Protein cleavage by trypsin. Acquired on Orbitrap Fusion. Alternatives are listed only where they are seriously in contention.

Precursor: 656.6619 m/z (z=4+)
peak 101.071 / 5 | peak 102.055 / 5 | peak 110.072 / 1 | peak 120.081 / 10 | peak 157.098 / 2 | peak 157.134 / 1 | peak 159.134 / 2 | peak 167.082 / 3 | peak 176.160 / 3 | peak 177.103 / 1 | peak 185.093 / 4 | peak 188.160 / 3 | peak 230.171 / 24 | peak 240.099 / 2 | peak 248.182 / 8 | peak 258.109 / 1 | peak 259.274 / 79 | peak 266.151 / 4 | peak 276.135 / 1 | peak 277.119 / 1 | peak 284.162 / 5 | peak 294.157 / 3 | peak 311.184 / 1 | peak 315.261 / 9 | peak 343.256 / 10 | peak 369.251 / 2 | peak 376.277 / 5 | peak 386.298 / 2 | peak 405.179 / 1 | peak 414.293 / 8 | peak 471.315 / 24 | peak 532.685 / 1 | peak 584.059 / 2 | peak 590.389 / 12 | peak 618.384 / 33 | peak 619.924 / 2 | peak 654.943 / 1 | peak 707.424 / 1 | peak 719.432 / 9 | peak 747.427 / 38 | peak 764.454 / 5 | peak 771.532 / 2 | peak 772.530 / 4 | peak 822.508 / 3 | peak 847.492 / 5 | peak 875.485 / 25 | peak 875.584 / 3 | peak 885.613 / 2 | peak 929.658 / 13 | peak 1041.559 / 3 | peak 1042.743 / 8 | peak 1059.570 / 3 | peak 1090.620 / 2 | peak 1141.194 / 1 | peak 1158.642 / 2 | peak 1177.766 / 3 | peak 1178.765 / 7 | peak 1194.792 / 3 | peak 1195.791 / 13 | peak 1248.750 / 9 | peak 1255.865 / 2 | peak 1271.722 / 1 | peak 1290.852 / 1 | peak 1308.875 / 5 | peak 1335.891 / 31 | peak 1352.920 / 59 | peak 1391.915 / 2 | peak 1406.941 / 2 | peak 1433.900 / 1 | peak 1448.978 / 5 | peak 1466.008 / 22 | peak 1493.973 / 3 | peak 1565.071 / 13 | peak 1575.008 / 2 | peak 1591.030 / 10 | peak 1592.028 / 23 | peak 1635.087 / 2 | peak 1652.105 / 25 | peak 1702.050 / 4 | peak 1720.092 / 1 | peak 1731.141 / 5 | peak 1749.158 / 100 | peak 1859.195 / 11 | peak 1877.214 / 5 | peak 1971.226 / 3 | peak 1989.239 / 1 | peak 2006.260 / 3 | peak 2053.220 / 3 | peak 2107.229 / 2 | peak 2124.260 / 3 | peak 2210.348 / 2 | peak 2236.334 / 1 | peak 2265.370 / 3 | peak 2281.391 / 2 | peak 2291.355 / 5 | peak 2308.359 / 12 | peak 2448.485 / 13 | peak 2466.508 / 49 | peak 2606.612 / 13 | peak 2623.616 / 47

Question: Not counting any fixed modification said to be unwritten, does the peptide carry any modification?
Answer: Yes, this peptide has a TMT 6/10/11-plex tag on the N-terminus, a TMT 6/10/11-plex tag on K17 and a TMT 6/10/11-plex tag on K18.

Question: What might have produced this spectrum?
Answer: (+229.16)-LAGFEQPSVLPGRLPVK(+229.16)K(+229.16), 99%

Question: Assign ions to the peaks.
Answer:
101.071,imm Q
102.055,imm E
120.081,imm F
157.098,internal PS-CO
167.082,internal PS-H2O
185.093,internal PS
230.171,cleaved tag
240.099,internal EQ-H2O
258.109,internal EQ
266.151,internal PSV-H2O
276.135,internal AGF
277.119,internal FE
284.162,internal PSV
311.184,internal PGR
315.261,a(1)
343.256,b(1)
376.277,y(1)
386.298,a(2)
405.179,internal FEQ
414.293,b(2)
471.315,b(3)
590.389,a(4)
618.384,b(4)
619.924,y(7)-NH3 2+
719.432,a(5)
747.427,b(5)
847.492,a(6)
875.485,b(6)
929.658,y(4)
1041.559,b(8)-H2O
1042.743,y(5)
1059.570,b(8)
1141.194,y(17) 2+
1158.642,b(9)
1255.865,y(7)
1271.722,b(10)
1335.891,y(8)-NH3
1352.920,y(8)
1448.978,y(9)-NH3
1466.008,y(9)
1565.071,y(10)
1635.087,y(11)-NH3
1652.105,y(11)
1731.141,y(12)-H2O
1749.158,y(12)
1859.195,y(13)-H2O
1877.214,y(13)
1989.239,y(14)-NH3
2006.260,y(14)
2210.348,y(16)
2281.391,y(17)